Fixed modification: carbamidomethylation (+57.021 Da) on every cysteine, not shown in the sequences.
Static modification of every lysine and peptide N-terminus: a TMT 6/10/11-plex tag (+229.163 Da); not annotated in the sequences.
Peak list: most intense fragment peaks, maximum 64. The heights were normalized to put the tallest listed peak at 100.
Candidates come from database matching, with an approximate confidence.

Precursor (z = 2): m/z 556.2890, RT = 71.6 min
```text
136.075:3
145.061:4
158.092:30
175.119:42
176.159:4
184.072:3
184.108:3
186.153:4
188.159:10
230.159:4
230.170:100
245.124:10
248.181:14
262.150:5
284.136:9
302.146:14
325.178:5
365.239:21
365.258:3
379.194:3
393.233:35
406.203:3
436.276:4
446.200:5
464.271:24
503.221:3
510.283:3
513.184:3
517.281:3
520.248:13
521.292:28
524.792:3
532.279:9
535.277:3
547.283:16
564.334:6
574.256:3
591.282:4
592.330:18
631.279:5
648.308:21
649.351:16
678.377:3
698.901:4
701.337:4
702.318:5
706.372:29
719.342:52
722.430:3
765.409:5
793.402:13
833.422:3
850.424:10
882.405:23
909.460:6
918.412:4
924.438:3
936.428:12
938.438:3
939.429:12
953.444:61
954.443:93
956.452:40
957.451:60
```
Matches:
#1 YAGAGGSGSR - 99%
Modified residues: only the fixed ones | Theoretical neutral mass: 1110.5621 Da | Bonds covered: 9 of 9 | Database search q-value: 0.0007 | Protein's organism: Homo sapiens | Measured neutral mass: 1110.563 Da | Cleavage: one end was not made by the enzyme
Annotated peaks: 175.12 (y1); 262.15 (y2); 406.20 (y4); 520.25 (y6); 591.28 (y7); 648.31 (y8); 719.34 (y9); 393.23 (b1); 464.27 (b2); 521.29 (b3); 592.33 (b4); 649.35 (b5); 706.37 (b6); 793.40 (b7); 850.42 (b8); 158.09 (y1-NH3); 245.12 (y2-NH3); 302.15 (y3-NH3); 446.20 (y5-NH3); 503.22 (y6-NH3); 574.26 (y7-NH3); 631.28 (y8-NH3); 701.34 (y9-H2O); 702.32 (y9-NH3); 365.24 (a1); 436.28 (a2); 564.33 (a4); 678.38 (a6); 765.41 (a7); 547.28 (prec-H2O²⁺); 145.06 (int. GS); 136.08 (Imm-Y); 230.17 (intact tag)

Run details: Taxonomy: Homo sapiens. The sample: material: lung tissue; clinical group: never-smoker lung adenocarcinoma without EGFR or ALK alteration; extract: tryptic peptides, high-pH reversed-phase fraction, global proteome; fraction: 7. Digestion: trypsin. MS2 spectra: HCD, acquired on Q Exactive.